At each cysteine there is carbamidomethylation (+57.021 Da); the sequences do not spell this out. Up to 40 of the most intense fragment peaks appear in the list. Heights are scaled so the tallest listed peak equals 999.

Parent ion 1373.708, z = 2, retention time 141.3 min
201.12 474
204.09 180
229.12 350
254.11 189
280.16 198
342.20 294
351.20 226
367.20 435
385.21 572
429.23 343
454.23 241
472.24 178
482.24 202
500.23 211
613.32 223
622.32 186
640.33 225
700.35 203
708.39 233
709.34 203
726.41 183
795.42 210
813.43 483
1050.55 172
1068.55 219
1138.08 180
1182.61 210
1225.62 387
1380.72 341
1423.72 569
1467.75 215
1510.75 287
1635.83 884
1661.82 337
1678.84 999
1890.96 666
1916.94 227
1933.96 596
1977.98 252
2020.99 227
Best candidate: DIISPSLSPSAPASPTPTSTLSR[Deamidated]MGFK
Confidence: 40%
Neutral mass: 2745.401 Da
Fragment annotation: 351.20 [y3]; 482.24 [y4]; 1225.62 [y11]; 1423.72 [y13]; 1510.75 [y14]; 1678.84 [y16]; 1933.96 [y19]; 2020.99 [y20]; 229.12 [b2]; 342.20 [b3]; 429.23 [b4]; 613.32 [b6]; 813.43 [b8]; 1068.55 [b11]; 1661.82 [y16-NH3]; 1916.94 [y19-NH3]; 708.39 [b7-H2O]; 795.42 [b8-H2O]; 1050.55 [b11-H2O]; 201.12 [a2]; 385.21 [internal ISPS]; 454.23 [internal PASPT]

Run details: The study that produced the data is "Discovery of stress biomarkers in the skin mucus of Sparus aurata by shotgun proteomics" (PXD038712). The analysed material came from Sparus aurata. The digestion used trypsin. MS used: Q Exactive.